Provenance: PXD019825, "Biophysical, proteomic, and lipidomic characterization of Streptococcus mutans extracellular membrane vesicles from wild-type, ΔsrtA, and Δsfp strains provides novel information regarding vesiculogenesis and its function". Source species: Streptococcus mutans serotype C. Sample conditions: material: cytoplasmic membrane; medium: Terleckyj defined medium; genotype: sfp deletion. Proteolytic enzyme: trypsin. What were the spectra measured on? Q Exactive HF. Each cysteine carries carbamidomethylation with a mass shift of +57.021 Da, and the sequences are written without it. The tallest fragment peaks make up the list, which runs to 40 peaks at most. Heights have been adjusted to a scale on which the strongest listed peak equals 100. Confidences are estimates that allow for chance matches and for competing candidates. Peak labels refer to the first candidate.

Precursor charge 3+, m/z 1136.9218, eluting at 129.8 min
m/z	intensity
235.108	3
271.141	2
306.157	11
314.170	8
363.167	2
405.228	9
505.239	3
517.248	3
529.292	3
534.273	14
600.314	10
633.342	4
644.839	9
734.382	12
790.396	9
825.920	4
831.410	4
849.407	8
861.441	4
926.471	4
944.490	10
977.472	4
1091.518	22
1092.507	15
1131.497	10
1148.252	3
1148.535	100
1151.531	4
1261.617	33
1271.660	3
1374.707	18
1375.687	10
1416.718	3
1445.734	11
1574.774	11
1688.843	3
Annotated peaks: 1148.535 [y10], 1261.617 [y11], 1091.518 [y9], 1374.707 [y12], 534.273 [y4], 734.382 [y6], 306.157 [y2], 1445.734 [y13], 1574.774 [y14], 944.490 [b9], 1131.497 [y10-NH3], 405.228 [y3], 314.170 [int(AIE)], 849.407 [y7], 633.342 [y5], 831.410 [b8], 977.472 [y8], 926.471 [b9-H2O], 529.292 [b5], 1416.718 [b14], 1271.660 [b13-NH3], 235.108 [int(YA)], 517.248 [y4-NH3], 363.167 [int(AQY)], 271.141 [int(AAQ)]
Interpretation: IVSQTTSNLTTAAQYAAIEALIGNQDTVEVMR
Confidence in the match: high
Modified residues: none; Calculated monoisotopic mass: 3407.7242 Da; Intensity explained: 81%; Bonds covered: 17 of 31; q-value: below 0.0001